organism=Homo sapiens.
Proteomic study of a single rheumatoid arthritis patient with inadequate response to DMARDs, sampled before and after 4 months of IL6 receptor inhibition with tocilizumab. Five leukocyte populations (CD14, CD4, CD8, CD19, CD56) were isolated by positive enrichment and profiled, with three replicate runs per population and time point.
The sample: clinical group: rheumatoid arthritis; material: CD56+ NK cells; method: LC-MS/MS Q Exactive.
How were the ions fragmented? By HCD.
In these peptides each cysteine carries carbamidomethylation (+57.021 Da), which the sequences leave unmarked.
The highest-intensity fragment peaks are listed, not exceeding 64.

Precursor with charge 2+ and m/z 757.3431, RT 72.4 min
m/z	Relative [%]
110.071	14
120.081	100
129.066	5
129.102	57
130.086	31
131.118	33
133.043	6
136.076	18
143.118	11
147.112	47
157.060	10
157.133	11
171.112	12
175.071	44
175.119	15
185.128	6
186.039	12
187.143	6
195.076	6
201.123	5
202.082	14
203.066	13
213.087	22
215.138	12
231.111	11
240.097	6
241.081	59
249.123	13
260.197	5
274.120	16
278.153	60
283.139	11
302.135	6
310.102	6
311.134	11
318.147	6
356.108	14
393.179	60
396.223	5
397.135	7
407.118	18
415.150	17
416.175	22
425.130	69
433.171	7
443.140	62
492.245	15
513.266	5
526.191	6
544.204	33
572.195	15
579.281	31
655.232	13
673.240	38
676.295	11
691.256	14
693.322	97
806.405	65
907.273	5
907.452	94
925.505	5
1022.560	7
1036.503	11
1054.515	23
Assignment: QEN[Deamidated]SFTINSVDMK
P(correct): 0.99
Modifications: deamidation on N3
Monoisotopic mass: 1512.6766 Da
Explained intensity: 67%
Protein: Platelet endothelial cell adhesion molecule (PECAM1, P16284)
Measured neutral mass: 1512.672 Da
Order not fixed by the main ion series: Q1-S4
Matched peaks: 147.112: y1, 278.153: y2, 393.179: y3, 492.245: y4, 579.281: y5, 693.322: y6, 806.405: y7, 907.452: y8, 1054.515: y9, 129.102: y1-H2O, 130.086: y1-NH3, 676.295: y6-NH3, 1036.503: y9-H2O, 240.097: b2-H2O, 241.081: b2-NH3, 356.108: b3-NH3, 443.140: b4-NH3, 691.256: b6-NH3, 175.071: internal N[Deamidated]S-CO, 187.143: internal TI-CO, 202.082: internal NS, 203.066: internal N[Deamidated]S, 215.138: internal TI, 231.111: internal FT-H2O, 249.123: internal FT, 302.135: internal SVD, 416.175: internal NSVD, 433.171: internal SVDM, 120.081: imm. F